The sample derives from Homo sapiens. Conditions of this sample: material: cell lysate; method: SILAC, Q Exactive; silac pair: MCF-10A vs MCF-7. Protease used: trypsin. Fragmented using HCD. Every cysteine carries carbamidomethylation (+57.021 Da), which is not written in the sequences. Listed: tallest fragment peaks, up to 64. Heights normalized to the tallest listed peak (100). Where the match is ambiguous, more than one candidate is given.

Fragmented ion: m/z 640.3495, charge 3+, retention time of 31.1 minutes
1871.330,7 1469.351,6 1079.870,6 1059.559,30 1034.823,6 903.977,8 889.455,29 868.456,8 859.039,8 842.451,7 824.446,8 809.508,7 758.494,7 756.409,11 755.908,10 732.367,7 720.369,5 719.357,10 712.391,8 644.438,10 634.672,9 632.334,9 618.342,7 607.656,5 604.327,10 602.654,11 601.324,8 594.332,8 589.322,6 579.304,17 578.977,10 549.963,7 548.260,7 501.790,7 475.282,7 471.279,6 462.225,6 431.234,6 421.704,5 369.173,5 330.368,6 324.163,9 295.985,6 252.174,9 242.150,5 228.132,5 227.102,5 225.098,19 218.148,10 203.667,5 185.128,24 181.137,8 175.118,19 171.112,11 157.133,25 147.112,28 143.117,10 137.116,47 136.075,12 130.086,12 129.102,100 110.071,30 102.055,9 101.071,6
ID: IASHSHVKGLGLDESGLAK, almost certain
Mods: none
Matched intensity: 55%
Backbone bonds with an ion: 13 of 18
Source protein: RuvB-like 1 (RUVBL1, Q9Y265)
Protein positions: 15-33
Organism: Homo sapiens
Peak labels: {"E immonium": 102.055, "H immonium": 110.071, "y1-H2O+": 129.102, "y1-NH3+": 130.086, "y1+": 147.112, "a2+": 157.133, "b2+": 185.128, "y2+": 218.148, "int(GLG)": 228.132, "int(GLA)": 242.150, "int(SHV)": 324.163, "y5+": 475.282, "y16+++": 549.963, "y12++": 594.332, "y18+++": 602.654, "y6+": 604.327, "precursor-NH3+++": 634.672, "y14++": 712.391, "y7+": 719.357, "b7+": 732.367, "y15++": 755.908, "y15++ iso1": 756.409, "y16++": 824.446, "b8-H2O+": 842.451, "y9+": 889.455, "y11+": 1059.559}